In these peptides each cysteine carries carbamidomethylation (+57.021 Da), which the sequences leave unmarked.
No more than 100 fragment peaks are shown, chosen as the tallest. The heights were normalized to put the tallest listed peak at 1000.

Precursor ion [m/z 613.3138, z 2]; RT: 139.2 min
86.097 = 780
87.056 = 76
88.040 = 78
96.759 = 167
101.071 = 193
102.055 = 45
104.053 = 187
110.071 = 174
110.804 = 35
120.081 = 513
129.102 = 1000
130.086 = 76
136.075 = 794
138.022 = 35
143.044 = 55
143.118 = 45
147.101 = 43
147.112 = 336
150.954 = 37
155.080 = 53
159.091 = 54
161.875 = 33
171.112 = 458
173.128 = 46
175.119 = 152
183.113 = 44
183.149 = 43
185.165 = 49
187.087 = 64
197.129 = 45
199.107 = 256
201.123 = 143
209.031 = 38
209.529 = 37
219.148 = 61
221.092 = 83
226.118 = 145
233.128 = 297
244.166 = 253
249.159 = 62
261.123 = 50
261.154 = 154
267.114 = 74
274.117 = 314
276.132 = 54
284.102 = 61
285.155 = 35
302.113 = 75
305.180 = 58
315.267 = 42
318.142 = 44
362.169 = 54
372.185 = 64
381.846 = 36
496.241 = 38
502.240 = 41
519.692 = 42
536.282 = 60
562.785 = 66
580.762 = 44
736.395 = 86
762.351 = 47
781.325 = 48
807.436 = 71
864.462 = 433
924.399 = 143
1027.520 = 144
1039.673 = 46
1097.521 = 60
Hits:
1. TPYGASIFQNK | 99%
Formula: C56H84N14O17
Precursor mass error: -0.7 ppm
Bond coverage: 8 of 10
Protein: Groucho/TLE N-terminal Q-rich domain-containing protein (TRIADDRAFT_49955, B3RR30)
Neutral mass: 1224.613 Da
Residues whose order the peaks leave open: S6-I7, F8-Q9
Peak labels: 129.102 [y1-H2O], 136.075 [imm Y], 86.097 [imm L/I], 120.081 [imm F], 171.112 [a2], 864.462 [y8], 147.112 [y1], 233.128 [int PY-CO], 199.107 [b2], 101.071 [imm Q], 261.154 [y2], 1027.520 [y9], 201.123 [int SI], 736.395 [y6], 221.092 [int YG], 87.056 [imm N], 130.086 [y1-NH3], 807.436 [y7], 562.785 [y10^2], 372.185 [y3-NH3], 536.282 [y4], 276.132 [int FQ], 362.169 [b3], 261.123 [int PY], 173.128 [int SI-CO], 183.113 [int SI-H2O], 318.142 [int PYG]

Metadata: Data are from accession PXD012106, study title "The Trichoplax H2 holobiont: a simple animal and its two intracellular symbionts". Species sampled: Trichoplax sp. H2. Sample details: material: whole animals. Digestion of the proteins employed trypsin. Peptides were fragmented with HCD and the spectra were recorded on Q Exactive.